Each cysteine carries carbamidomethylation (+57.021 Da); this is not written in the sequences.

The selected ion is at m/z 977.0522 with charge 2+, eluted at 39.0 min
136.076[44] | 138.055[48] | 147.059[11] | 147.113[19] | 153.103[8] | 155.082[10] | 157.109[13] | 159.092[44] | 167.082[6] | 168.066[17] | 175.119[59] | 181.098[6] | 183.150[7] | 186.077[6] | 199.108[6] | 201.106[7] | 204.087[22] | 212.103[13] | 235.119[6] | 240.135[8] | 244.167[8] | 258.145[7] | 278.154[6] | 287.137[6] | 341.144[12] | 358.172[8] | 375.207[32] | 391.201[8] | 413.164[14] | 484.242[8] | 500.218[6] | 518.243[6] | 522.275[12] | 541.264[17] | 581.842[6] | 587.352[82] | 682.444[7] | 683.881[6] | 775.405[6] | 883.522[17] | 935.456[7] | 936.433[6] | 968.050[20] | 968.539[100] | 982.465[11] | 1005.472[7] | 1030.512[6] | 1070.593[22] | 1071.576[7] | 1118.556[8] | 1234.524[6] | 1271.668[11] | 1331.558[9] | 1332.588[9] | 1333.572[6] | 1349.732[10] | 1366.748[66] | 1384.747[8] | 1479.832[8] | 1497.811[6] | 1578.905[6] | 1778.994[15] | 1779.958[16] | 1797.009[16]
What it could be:
* RWLLLSNPSLADIVAER 0.99
PTMs: none
Theoretical neutral mass: 1952.0843 Da
Backbone bonds with an ion: 9 of 16
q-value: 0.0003
Measured neutral mass: 1952.090 Da
Residues whose order the peaks leave open: W2-L3, S6-N7, P8-D12, A15-E16
Fragment annotation:
- 968.539: precursor-NH3²⁺
- 587.352: y5
- 1366.748: b12
- 175.119: y1
- 159.092: Imm-W
- 1070.593: y10
- 968.050: precursor-H2O²⁺
- 883.522: b7
- 1797.009: y16
- 1779.958: y16-NH3
- 1778.994: b16
- 157.109: y1-H2O
- 212.103: internal NP
- 1271.668: y12
- 1349.732: b12-NH3
- 358.172: y3-NH3
- 1384.747: y13
- 1479.832: b13
- 484.242: internal PSLAD
- 682.444: b5
- 1578.905: b14
- 287.137: y2-NH3
- 683.881: b12²⁺
- 1497.811: y14
- 581.842: b10-H2O²⁺

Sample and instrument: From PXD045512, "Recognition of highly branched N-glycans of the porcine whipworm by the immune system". This sample is of Trichuris suis origin. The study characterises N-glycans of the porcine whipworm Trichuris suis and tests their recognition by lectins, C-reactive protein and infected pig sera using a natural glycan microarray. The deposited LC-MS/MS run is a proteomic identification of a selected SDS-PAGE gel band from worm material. Digestion was done with trypsin. Spectra from Q Exactive.